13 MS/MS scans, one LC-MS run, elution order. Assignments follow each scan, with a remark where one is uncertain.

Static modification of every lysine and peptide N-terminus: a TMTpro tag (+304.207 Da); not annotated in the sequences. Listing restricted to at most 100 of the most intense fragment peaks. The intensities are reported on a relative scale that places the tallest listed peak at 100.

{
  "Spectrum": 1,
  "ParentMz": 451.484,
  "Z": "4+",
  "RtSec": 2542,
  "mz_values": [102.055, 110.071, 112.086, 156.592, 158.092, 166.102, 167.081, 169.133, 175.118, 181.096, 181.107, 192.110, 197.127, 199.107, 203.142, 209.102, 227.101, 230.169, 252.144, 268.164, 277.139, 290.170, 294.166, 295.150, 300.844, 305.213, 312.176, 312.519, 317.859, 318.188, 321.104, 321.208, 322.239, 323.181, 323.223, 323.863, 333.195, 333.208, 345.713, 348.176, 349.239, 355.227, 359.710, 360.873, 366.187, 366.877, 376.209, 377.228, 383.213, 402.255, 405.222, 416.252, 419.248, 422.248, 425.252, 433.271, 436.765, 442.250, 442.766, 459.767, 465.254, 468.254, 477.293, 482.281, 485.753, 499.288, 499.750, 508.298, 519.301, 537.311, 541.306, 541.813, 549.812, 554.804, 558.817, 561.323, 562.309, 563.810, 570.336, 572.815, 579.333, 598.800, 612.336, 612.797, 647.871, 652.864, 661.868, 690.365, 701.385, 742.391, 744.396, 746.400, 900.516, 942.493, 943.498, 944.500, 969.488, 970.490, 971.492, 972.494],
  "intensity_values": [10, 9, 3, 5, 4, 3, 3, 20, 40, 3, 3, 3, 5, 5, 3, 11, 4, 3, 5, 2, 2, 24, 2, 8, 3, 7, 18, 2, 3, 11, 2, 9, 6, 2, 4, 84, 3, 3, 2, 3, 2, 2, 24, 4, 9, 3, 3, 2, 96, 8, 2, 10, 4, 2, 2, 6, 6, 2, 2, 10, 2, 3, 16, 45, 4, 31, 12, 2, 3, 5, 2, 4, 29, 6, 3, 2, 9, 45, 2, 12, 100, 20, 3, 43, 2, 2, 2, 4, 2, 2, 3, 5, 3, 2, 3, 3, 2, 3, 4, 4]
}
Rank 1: QERLS(ph)PEPVAHR
Posterior probability: 0.75
Fragment assignments: 102.055 -> immonium E; 110.071 -> immonium H; 112.086 -> immonium R-17; 156.592 -> y2^2; 158.092 -> y1-17; 169.133 -> int(PV-28); 175.118 -> y1; 181.107 -> int(AH-28); 192.110 -> y3^2; 197.127 -> int(PV); 199.107 -> int(PE-28); 209.102 -> int(AH); 227.101 -> int(PE); 268.164 -> int(PVA); 290.170 -> y5^2; 294.166 -> y2-18; 295.150 -> y2-17; 305.213 -> whole tag; 312.176 -> y2; 359.710 -> b3^2; 366.187 -> y3-17; 383.213 -> y3; 405.222 -> int(PVAH); 416.252 -> b4^2; 433.271 -> b1; 465.254 -> y4-17; 482.281 -> y4; 499.288 -> b6-98^2; 499.750 -> b5^2; 562.309 -> b2; 563.810 -> b7-98^2; 579.333 -> y5; 612.336 -> b8-98^2; 612.797 -> b7^2; 661.868 -> b9-98^2; 690.365 -> y6-18; 701.385 -> b3-17; 900.516 -> b5-98

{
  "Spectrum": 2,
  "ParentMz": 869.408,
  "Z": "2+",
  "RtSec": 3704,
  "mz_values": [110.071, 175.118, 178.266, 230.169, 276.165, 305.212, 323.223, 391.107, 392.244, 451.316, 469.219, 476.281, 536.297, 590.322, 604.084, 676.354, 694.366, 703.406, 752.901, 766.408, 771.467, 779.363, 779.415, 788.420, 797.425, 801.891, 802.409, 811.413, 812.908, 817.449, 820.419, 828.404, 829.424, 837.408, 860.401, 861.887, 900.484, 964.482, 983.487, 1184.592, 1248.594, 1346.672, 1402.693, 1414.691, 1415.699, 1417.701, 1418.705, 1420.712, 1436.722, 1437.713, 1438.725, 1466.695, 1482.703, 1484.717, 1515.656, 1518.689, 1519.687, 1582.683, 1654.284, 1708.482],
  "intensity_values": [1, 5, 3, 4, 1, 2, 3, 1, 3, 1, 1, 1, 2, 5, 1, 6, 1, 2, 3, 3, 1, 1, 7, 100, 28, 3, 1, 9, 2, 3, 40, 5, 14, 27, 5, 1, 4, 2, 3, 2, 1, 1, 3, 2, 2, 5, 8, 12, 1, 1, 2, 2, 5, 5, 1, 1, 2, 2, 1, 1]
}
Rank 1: SGSGT(ph)M(ox)NLGGSLTR
Posterior probability: 0.95
Fragment assignments: 175.118 -> y1; 276.165 -> y2; 305.212 -> whole tag; 392.244 -> b1; 476.281 -> y4; 536.297 -> b3; 590.322 -> y6; 676.354 -> b5-98; 703.406 -> y7; 817.449 -> y8; 820.419 -> p-98^2; 837.408 -> p-64^2; 860.401 -> p-18^2; 900.484 -> y9-64; 964.482 -> y9; 1248.594 -> y13-98

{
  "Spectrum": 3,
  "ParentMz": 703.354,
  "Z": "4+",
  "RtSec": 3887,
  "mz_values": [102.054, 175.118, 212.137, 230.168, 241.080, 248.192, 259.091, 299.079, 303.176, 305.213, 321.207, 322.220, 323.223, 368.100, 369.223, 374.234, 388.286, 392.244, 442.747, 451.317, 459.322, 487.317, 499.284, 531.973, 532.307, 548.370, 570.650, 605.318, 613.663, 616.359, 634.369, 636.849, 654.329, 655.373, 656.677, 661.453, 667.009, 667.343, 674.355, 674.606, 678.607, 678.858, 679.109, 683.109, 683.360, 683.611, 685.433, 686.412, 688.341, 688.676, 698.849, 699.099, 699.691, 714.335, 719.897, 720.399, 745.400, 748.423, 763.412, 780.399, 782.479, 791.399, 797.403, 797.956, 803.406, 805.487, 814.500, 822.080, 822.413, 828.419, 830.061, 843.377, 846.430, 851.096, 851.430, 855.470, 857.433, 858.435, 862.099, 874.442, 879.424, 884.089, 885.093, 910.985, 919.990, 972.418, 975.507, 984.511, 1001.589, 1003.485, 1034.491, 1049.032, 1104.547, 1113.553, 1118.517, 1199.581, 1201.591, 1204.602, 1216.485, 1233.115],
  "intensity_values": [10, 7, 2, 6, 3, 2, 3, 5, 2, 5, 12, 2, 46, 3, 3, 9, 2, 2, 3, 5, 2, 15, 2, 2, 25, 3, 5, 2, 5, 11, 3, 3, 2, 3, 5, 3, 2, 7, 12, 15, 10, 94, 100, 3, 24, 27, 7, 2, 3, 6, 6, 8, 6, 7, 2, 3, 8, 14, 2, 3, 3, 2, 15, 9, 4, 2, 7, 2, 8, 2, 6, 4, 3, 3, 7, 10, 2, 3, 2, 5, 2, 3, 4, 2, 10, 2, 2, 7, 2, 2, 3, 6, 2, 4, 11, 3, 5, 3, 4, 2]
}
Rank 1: S(ph)LEEESQSKRELDSEVTR
Posterior probability: 0.75
Fragment assignments: 102.054 -> immonium E; 175.118 -> y1; 305.213 -> whole tag; 487.317 -> b2-98; 613.663 -> y13^3; 616.359 -> b3-98; 656.677 -> y14^3; 678.858 -> p-98^4; 679.109 -> p-98^4 M+1; 698.849 -> p-18^4; 699.099 -> p-17^4; 699.691 -> y15^3; 714.335 -> b3; 745.400 -> b4-98; 780.399 -> y17^3; 843.377 -> b4; 874.442 -> b5-98; 879.424 -> b17^3; 910.985 -> y13-18^2; 919.990 -> y13^2; 972.418 -> b5; 975.507 -> y14-18^2; 984.511 -> y14^2; 1049.032 -> y15^2; 1104.547 -> y9; 1113.553 -> y16^2

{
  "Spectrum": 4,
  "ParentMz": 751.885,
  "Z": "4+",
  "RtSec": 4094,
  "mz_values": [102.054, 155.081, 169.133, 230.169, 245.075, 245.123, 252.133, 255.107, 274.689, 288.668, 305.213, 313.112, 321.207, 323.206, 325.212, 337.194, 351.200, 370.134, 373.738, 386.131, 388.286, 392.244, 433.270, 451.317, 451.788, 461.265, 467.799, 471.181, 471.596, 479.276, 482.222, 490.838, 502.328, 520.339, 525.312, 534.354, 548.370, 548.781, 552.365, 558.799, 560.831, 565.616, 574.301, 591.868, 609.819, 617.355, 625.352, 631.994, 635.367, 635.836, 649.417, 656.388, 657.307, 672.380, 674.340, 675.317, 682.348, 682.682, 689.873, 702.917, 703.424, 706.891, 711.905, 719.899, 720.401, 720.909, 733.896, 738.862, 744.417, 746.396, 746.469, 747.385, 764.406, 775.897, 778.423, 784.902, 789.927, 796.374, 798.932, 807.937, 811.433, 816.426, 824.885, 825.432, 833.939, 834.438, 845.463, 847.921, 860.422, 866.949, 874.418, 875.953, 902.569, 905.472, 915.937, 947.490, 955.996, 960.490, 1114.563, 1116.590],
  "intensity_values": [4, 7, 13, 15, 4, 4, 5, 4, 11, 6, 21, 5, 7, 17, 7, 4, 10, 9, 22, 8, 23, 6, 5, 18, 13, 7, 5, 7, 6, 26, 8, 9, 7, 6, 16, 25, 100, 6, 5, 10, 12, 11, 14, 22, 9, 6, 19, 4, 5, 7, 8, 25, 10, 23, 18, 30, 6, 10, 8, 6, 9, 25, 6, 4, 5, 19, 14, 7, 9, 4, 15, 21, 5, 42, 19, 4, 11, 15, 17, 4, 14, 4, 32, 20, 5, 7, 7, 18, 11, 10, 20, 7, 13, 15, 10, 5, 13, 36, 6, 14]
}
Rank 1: SSPPATDPGPVPSS(ph)PSQEPPTKR
Posterior probability: 0.85
Fragment assignments: 102.054 -> immonium E; 305.213 -> whole tag; 392.244 -> b1; 451.788 -> y5^2; 461.265 -> b2-18; 479.276 -> b2; 565.616 -> y12^3; 672.380 -> y9^2; 682.348 -> y16^3; 682.682 -> y16^3 M+1; 706.891 -> y10-98^2; 744.417 -> b5; 747.385 -> p-18^4; 798.932 -> y12-98^2; 845.463 -> b6; 847.921 -> y12^2; 902.569 -> y5; 960.490 -> b7; 1114.563 -> b9

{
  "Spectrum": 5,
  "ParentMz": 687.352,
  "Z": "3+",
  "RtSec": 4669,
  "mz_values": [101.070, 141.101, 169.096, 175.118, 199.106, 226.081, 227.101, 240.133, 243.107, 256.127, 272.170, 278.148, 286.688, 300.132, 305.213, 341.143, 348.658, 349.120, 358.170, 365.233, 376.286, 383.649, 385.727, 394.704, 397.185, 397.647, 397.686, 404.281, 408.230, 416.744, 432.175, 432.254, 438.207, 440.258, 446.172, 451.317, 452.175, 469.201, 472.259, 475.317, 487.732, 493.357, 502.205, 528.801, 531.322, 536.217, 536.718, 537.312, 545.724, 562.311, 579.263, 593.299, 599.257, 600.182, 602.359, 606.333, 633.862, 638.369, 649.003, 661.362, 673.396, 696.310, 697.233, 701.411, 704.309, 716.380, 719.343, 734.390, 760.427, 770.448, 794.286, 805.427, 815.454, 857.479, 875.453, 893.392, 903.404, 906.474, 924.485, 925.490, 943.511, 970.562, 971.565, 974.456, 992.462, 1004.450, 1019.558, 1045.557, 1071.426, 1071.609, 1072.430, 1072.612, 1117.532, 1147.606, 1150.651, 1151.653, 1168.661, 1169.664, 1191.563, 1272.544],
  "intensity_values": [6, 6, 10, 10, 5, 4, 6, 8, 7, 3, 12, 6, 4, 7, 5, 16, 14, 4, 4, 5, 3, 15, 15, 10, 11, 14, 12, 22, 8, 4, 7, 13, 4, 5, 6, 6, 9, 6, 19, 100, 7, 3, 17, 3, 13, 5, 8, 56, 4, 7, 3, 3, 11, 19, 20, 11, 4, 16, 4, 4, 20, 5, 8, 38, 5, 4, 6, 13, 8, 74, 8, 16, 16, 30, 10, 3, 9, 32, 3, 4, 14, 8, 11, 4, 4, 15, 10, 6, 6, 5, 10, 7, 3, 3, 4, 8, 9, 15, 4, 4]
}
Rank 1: VAPENQLTAQS(ph)PPAPR
Posterior probability: 0.99
Fragment assignments: 101.070 -> immonium Q; 175.118 -> y1; 272.170 -> y2; 305.213 -> whole tag; 341.143 -> int(PEN); 376.286 -> a1; 404.281 -> b1; 440.258 -> y4; 469.201 -> int(PENQ); 475.317 -> b2; 537.312 -> y5; 606.333 -> y6-98; 701.411 -> b4; 704.309 -> y6; 734.390 -> y7-98; 805.427 -> y8-98; 815.454 -> b5; 903.404 -> y8; 906.474 -> y9-98; 943.511 -> b6; 1004.450 -> y9; 1019.558 -> y10-98; 1117.532 -> y10; 1147.606 -> y11-98

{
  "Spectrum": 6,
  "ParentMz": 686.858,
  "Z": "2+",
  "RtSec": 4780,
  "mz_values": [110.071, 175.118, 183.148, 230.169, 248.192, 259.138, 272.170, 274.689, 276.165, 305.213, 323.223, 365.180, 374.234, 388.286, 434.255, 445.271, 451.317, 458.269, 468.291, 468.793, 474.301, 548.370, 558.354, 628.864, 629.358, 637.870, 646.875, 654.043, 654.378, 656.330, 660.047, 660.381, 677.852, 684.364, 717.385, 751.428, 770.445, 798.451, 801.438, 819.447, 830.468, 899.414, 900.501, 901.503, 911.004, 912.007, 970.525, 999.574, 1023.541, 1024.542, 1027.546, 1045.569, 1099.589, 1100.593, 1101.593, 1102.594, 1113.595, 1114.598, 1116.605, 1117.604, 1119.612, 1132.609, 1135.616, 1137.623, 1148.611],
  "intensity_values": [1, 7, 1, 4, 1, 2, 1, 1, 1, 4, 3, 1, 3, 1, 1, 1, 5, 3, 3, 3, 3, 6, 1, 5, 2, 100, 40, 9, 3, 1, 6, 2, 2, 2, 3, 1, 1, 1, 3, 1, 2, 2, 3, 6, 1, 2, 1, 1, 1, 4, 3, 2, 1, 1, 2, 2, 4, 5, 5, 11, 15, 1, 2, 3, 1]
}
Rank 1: S(ph)AINEVVTR
Posterior probability: 0.95
Fragment assignments: 175.118 -> y1; 259.138 -> y2-17; 276.165 -> y2; 305.213 -> whole tag; 445.271 -> b2-98; 474.301 -> y4; 558.354 -> b3-98; 637.870 -> p-98^2; 656.330 -> b3; 677.852 -> p-18^2; 717.385 -> y6; 801.438 -> b5-98; 830.468 -> y7; 899.414 -> b5; 900.501 -> b6-98; 901.503 -> y8; 999.574 -> b7-98

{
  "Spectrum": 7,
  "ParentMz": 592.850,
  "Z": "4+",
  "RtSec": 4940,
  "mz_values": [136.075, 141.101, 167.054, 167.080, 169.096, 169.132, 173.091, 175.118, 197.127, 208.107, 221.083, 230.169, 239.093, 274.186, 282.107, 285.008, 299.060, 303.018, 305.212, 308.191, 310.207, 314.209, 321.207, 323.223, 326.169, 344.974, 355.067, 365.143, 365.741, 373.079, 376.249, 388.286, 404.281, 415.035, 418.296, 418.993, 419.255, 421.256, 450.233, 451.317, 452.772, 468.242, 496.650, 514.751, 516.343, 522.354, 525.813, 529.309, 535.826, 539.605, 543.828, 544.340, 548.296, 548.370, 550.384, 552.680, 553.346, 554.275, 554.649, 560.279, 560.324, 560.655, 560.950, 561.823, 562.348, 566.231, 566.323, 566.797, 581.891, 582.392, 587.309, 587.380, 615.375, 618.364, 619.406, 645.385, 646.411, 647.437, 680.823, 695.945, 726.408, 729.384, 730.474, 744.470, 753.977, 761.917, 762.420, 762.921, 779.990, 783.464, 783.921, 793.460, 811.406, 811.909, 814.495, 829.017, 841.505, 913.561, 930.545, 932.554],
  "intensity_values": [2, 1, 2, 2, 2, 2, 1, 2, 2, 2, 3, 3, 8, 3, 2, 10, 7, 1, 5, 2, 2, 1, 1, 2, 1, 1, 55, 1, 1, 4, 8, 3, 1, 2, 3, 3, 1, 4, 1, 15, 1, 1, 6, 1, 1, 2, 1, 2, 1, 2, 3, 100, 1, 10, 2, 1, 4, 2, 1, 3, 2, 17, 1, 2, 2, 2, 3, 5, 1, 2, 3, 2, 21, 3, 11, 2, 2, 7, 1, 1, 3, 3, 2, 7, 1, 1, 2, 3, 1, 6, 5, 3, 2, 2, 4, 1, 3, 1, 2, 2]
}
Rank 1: APAAPAPVEKT(ph)PVK
Posterior probability: 0.99
Fragment assignments: 305.212 -> whole tag; 326.169 -> int(PVE); 365.741 -> y4-98^2; 376.249 -> b1; 451.317 -> y1; 516.343 -> a3; 529.309 -> y8^3; 544.340 -> b3; 550.384 -> y2; 581.891 -> y5-98^2; 582.392 -> y5-98^2 M+1; 587.380 -> a4; 615.375 -> b4; 646.411 -> y6-98^2; 647.437 -> y3; 695.945 -> y7-98^2; 730.474 -> y4-98; 744.470 -> y8-98^2; 779.990 -> y9-98^2; 783.464 -> b6; 793.460 -> y8^2

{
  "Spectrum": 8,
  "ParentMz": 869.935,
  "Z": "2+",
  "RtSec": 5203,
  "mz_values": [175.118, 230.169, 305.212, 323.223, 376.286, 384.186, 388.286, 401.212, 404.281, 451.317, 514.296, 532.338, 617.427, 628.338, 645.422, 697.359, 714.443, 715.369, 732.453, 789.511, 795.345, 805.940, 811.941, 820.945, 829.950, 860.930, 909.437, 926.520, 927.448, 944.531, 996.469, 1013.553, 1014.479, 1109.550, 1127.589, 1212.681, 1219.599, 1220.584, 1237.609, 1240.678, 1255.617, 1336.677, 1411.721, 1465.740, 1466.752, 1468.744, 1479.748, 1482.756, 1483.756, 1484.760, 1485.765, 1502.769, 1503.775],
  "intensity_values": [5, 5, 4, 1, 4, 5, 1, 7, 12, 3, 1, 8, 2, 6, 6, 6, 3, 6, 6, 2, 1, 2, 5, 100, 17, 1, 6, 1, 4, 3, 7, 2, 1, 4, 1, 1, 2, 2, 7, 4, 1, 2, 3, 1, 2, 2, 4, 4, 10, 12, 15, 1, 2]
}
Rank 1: VQISPDS(ph)GGLPER
Posterior probability: 0.85
Lower-ranked matches: VQIS(ph)PDSGGLPER 0.10
These differ only in where the modification sits.
Fragment assignments for the leading candidate: 175.118 -> y1; 305.212 -> whole tag; 376.286 -> a1; 384.186 -> y3-17; 401.212 -> y3; 404.281 -> b1; 514.296 -> y4; 532.338 -> b2; 617.427 -> a3; 628.338 -> y6; 645.422 -> b3; 697.359 -> y7-98; 714.443 -> b4-18; 732.453 -> b4; 820.945 -> p-98^2; 860.930 -> p-18^2; 909.437 -> y9-98; 926.520 -> b6-18; 944.531 -> b6; 996.469 -> y10-98; 1013.553 -> b7-98; 1109.550 -> y11-98; 1127.589 -> b9-98; 1237.609 -> y12-98; 1240.678 -> b10-98

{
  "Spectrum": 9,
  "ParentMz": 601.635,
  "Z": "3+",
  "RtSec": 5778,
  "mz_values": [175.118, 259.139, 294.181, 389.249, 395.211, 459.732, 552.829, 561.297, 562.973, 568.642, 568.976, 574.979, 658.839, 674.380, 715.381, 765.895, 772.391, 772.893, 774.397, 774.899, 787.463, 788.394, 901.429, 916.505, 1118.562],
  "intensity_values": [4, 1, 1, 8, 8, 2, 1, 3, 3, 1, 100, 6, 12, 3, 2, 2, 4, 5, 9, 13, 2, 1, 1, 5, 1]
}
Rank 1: GS(ph)RSDELLGDLTR
Posterior probability: 0.95
Fragment assignments: 175.118 -> y1; 259.139 -> y2-17; 294.181 -> b3-98^2; 389.249 -> y3; 395.211 -> b5-98^2; 459.732 -> b6-98^2; 561.297 -> y5; 568.976 -> p-98^3; 658.839 -> b10-98^2; 674.380 -> y6; 715.381 -> b11-98^2; 787.463 -> y7; 916.505 -> y8; 1118.562 -> y10

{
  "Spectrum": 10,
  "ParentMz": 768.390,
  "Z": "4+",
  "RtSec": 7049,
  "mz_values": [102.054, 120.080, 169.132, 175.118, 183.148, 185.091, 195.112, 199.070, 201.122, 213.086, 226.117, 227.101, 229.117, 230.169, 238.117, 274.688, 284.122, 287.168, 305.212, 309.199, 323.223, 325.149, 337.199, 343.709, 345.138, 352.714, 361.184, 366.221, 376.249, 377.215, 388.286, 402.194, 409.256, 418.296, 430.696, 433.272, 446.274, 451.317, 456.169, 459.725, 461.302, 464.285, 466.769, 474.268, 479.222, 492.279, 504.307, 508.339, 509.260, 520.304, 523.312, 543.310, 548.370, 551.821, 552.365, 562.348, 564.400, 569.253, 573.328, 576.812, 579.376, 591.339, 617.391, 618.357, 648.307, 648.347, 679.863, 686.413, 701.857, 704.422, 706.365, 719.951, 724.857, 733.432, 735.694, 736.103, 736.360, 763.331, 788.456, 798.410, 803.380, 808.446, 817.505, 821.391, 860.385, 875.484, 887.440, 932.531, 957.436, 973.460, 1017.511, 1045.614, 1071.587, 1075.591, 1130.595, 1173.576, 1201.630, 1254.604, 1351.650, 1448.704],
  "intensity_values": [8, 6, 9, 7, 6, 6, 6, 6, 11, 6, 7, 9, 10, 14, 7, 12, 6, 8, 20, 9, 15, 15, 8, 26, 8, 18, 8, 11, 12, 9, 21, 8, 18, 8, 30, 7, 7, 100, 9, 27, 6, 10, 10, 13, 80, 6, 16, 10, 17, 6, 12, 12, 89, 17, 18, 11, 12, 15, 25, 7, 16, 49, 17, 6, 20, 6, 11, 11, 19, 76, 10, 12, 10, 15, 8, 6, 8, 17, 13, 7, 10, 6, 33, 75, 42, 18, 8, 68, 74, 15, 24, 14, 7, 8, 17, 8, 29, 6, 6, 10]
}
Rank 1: AQSLIDLGSSSSTSSTASLSGNS(ph)PK
Posterior probability: 0.99
Fragment assignments: 274.688 -> y2^2; 305.212 -> whole tag; 309.199 -> y3-98^2; 366.221 -> y4-98^2; 376.249 -> b1; 451.317 -> y1; 504.307 -> b2; 548.370 -> y2; 573.328 -> b3-18; 591.339 -> b3; 617.391 -> y3-98; 686.413 -> b4-18; 704.422 -> b4; 788.456 -> y5-98; 817.505 -> b5; 875.484 -> y6-98; 932.531 -> b6; 973.460 -> y6; 1045.614 -> b7; 1075.591 -> y8-98; 1173.576 -> y8

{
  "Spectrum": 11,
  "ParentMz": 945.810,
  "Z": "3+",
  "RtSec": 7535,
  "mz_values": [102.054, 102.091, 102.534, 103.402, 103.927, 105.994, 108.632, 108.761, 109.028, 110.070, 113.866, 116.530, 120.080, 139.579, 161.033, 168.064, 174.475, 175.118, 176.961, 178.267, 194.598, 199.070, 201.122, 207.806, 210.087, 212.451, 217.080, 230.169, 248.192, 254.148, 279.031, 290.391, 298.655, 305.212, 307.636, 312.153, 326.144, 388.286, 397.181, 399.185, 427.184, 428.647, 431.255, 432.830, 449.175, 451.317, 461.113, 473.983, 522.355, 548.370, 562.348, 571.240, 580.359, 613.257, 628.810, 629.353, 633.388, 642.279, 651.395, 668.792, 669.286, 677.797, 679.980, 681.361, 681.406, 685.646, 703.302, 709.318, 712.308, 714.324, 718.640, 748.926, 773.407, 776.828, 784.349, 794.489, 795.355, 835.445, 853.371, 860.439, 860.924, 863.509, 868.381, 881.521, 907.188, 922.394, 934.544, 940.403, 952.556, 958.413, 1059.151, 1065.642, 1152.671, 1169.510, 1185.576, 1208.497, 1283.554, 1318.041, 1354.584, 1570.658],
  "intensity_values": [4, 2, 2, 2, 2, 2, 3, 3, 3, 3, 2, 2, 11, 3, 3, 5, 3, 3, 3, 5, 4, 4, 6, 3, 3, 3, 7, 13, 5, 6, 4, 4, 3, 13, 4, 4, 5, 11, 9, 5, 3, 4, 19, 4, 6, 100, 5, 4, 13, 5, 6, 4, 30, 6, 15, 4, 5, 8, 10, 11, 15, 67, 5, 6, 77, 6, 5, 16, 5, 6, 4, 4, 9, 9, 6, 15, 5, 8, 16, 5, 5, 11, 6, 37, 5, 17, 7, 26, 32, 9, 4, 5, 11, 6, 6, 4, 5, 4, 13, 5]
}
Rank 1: GS(ph)PTGSSPNNASELSLASLTEK
Posterior probability: 0.98
Fragment assignments: 102.054 -> immonium E; 199.070 -> int(SE-18); 201.122 -> int(LS); 217.080 -> int(SE); 305.212 -> whole tag; 326.144 -> int(PNN); 397.181 -> int(PNNA); 431.255 -> b2-98; 451.317 -> y1; 562.348 -> y2-18; 580.359 -> y2; 613.257 -> int(PNNASE); 629.353 -> b4-98; 681.406 -> y3; 709.318 -> b4-18; 773.407 -> b6-98; 784.349 -> b5; 794.489 -> y4; 853.371 -> b6-18; 860.439 -> b7-98; 863.509 -> y5-18; 881.521 -> y5; 934.544 -> y6-18; 940.403 -> b7-18; 952.556 -> y6; 958.413 -> b7; 1065.642 -> y7; 1152.671 -> y8; 1169.510 -> b9; 1185.576 -> b10-98; 1283.554 -> b10; 1354.584 -> b11; 1570.658 -> b13

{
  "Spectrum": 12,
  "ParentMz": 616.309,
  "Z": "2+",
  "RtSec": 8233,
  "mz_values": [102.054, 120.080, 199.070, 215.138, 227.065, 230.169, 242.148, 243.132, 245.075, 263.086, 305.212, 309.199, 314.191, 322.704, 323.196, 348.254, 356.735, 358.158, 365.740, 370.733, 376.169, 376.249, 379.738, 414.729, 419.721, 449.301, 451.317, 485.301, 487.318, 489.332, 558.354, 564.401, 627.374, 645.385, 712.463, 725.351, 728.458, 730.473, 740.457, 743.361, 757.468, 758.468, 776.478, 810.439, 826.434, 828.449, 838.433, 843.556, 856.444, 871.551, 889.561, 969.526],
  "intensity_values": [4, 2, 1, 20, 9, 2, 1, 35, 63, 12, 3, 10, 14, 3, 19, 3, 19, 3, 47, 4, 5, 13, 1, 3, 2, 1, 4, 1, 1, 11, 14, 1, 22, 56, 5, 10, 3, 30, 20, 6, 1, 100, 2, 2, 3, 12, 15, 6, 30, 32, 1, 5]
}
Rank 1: ALS(ph)SILED
Posterior probability: 0.99
Fragment assignments: 102.054 -> immonium E; 215.138 -> int(LE-28); 243.132 -> int(LE); 245.075 -> y2-18; 263.086 -> y2; 305.212 -> whole tag; 348.254 -> a1; 358.158 -> y3-18; 376.169 -> y3; 376.249 -> b1; 489.332 -> b2; 558.354 -> b3-98; 645.385 -> b4-98; 725.351 -> b4-18; 743.361 -> b4; 758.468 -> b5-98; 828.449 -> a5; 838.433 -> b5-18; 856.444 -> b5; 871.551 -> b6-98; 969.526 -> b6

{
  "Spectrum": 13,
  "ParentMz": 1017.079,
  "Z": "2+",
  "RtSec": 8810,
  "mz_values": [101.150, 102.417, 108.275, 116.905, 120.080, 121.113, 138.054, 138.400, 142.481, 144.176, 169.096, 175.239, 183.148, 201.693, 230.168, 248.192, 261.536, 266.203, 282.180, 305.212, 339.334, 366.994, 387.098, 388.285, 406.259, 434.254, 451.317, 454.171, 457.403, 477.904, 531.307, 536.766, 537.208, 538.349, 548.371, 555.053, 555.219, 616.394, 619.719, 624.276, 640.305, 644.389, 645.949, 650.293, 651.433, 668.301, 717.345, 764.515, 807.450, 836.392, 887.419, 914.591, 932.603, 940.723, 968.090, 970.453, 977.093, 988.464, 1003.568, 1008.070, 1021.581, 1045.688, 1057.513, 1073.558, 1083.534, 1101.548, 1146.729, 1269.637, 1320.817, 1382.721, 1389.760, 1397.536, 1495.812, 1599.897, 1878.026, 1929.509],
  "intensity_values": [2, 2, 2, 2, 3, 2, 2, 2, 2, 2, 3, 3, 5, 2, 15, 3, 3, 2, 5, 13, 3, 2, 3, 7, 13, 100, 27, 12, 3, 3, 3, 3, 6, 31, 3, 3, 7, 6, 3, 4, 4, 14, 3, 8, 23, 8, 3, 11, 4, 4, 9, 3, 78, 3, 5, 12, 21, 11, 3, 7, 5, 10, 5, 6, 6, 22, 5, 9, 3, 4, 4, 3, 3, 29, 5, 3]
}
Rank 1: EPIY(ph)TLPAIISK
Posterior probability: 0.99
Fragment assignments: 169.096 -> int(PA); 282.180 -> int(LPA); 305.212 -> whole tag; 406.259 -> a1; 434.254 -> b1; 451.317 -> y1; 454.171 -> int(PIY(ph)); 531.307 -> b2; 538.349 -> y2; 555.219 -> int(PIY(ph)T); 616.394 -> a3; 644.389 -> b3; 651.433 -> y3; 668.301 -> int(PIY(ph)TL); 764.515 -> y4; 887.419 -> b4; 914.591 -> y6-18; 932.603 -> y6; 968.090 -> p-98^2; 970.453 -> b5-18; 988.464 -> b5; 1008.070 -> p-18^2; 1045.688 -> y7; 1073.558 -> a6; 1083.534 -> b6-18; 1101.548 -> b6; 1146.729 -> y8; 1269.637 -> b8; 1382.721 -> b9; 1389.760 -> y9; 1495.812 -> b10; 1599.897 -> y11

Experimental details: Conditions of this sample: fraction: 5. Proteins were digested with trypsin. Fragmentation = HCD.